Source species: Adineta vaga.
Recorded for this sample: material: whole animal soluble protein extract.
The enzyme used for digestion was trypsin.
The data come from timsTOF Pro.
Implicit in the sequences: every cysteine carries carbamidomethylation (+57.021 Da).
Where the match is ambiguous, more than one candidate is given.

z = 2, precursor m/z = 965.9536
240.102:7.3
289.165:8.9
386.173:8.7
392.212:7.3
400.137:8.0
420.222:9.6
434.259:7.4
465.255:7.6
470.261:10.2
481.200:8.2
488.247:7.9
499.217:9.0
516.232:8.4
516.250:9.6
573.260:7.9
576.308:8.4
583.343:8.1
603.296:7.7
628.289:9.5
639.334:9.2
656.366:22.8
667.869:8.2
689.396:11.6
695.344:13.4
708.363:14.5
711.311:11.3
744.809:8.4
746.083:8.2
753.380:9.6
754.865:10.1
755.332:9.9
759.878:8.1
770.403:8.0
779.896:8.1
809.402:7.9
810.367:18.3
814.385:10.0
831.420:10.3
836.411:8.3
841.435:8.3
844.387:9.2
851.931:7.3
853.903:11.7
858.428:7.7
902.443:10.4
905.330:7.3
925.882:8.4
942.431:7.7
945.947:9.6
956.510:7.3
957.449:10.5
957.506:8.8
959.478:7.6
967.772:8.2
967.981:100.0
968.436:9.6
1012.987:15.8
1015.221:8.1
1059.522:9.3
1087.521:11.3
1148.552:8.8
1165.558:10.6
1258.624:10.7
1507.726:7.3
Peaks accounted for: y6 708.363 | y7 809.402 | y9 1087.521 | b5 516.250 | b8 844.387 | b5-NH3 499.217 | b7-H2O 755.332 | a5 488.247 | precursor-NH3 2+ 957.449
Sequence: NSTNVEQAFMTM[+15.9949]ATEIK
Probability: 0.90
PTMs: oxidation on M12; Chemical formula: C80H131N21O30S2; Explained intensity: 13%; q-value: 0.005; Precursor neutral mass: 1929.893 Da; Order not shown by the fragments: N1-V5, E6-A8, F9-M10, M12-K17